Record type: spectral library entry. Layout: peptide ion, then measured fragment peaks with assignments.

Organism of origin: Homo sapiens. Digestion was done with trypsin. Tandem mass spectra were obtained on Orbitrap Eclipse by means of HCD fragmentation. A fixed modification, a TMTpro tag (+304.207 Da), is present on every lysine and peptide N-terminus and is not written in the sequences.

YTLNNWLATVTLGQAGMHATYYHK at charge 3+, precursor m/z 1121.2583
110.071=137 [imm(H)] 148.667=53 148.699=58 148.708=56
148.713=71 148.718=60 148.722=104 148.727=57
148.731=98 148.736=83 148.740=101 148.745=109
148.749=94 148.754=196 148.759=175 148.763=361
148.768=334 148.773=456 148.778=999 148.783=883
148.788=365 148.792=391 148.797=313 148.802=175
148.807=181 148.811=68 148.815=142 148.820=98
148.825=100 148.830=87 148.839=72 148.843=59
148.848=72 148.852=65 148.857=59 148.866=62
148.871=59 159.091=393 [imm(W)] 181.558=364 209.103=85
229.093=56 230.170=93 273.134=61 305.215=153 [whole tag]
331.180=82 355.179=87 440.283=97 [a1] 451.320=320 [y1]
455.751=58 468.277=150 [b1] 548.791=109 569.325=242 [b2]
588.379=155 [y2] 654.416=66 [a3] 682.409=198 [b3] 751.442=94 [y3]
796.452=202 [b4] 910.495=635 [b5] 914.504=63 [y4] 1015.551=113 [y5]
1068.579=90 [y6-H2O] 1086.585=76 [y6] 1096.574=202 [b6] 1209.659=81 [b7]
Confidence: 99%

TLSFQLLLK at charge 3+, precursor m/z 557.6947
120.081=906 [imm(F)] 148.700=59 148.709=58 148.730=76
148.735=92 148.739=90 148.743=126 148.748=62
148.752=130 148.756=147 148.760=205 148.765=365
148.769=277 148.773=531 148.778=999 148.783=854
148.788=332 148.792=353 148.797=344 148.801=160
148.805=167 148.810=107 148.814=83 148.818=117
148.822=67 148.827=101 148.831=62 148.835=68
148.840=70 148.849=70 148.861=59 148.870=60
181.557=213 181.564=128 197.128=92 199.180=57
207.113=59 276.134=87 305.215=80 [whole tag] 331.179=182
332.164=58 355.179=187 356.164=143 406.262=154 [b1]
418.229=61 436.255=235 451.320=682 [y1] 453.283=66
505.277=238 519.346=239 [b2] 564.404=560 [y2] 578.383=77 [a3]
588.368=511 [b3-H2O] 588.402=62 606.379=800 [b3] 677.488=174 [y3]
725.454=90 [a4] 735.435=87 [b4-H2O] 753.447=267 [b4] 770.473=108
790.573=78 [y4] 853.511=117 [a5] 881.505=531 [b5] 994.589=86 [b6]
Confidence: 99%

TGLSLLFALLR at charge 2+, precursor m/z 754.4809
117.838=46 120.081=101 [imm(F)] 138.476=47 139.288=50
148.754=50 154.464=51 155.179=48 158.092=61 [y1-NH3]
162.129=53 175.119=474 [y1] 175.179=54 175.340=54
181.560=999 181.566=97 194.590=52 196.069=57
198.388=56 199.180=101 227.114=51 242.161=57
244.810=54 252.213=59 266.184=66 271.569=58
362.896=64 384.260=80 [y3-NH3] 403.058=69 439.743=71
440.611=70 472.324=103 [y4] 489.661=62 645.388=91 [b4-H2O]
663.400=161 [b4] 692.785=74 758.473=99 [b5-H2O] 776.484=312 [b5]
810.341=66 889.567=216 [b6] 1102.695=138 [y10] 1107.672=78 [b8]
1148.183=65 1263.307=89 1275.785=90 1301.809=89
1329.791=105 1333.804=100 1335.815=108 1345.817=236
1346.815=618 1350.826=302 1351.828=321 1352.833=434
1616.163=67 1620.005=68 1845.474=84
Confidence: 99%